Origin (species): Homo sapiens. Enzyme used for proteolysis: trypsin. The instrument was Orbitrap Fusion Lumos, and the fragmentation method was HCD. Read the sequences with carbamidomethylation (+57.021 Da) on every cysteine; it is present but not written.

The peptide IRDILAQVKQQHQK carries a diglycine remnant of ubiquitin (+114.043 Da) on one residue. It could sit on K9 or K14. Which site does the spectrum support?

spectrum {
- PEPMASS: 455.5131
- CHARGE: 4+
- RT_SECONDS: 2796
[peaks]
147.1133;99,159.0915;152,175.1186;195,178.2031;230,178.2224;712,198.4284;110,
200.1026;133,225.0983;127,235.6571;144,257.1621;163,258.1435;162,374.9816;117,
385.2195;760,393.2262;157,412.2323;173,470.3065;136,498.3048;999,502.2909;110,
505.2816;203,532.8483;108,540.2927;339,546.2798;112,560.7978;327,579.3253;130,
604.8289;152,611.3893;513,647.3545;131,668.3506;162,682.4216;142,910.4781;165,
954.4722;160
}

Result: site K9, IRDILAQVK(gg)QQHQK. Fits K9, not K14: y3 at 412.2323, y4 at 540.2927 and y5 at 668.3506.

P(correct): 0.99
Peak annotations: [(498.3048, "b4"), (385.2195, "b3"), (611.3893, "b5"), (540.2927, "y4"), (560.7978, "y8-NH3(2+)"), (505.2816, "y7(2+)"), (412.2323, "y3"), (910.4781, "y6"), (257.1621, "y2-H2O"), (258.1435, "y2-NH3"), (668.3506, "y5"), (604.8289, "y9(2+)"), (682.4216, "b6"), (470.3065, "a4"), (200.1026, "internal AQ"), (147.1133, "y1")]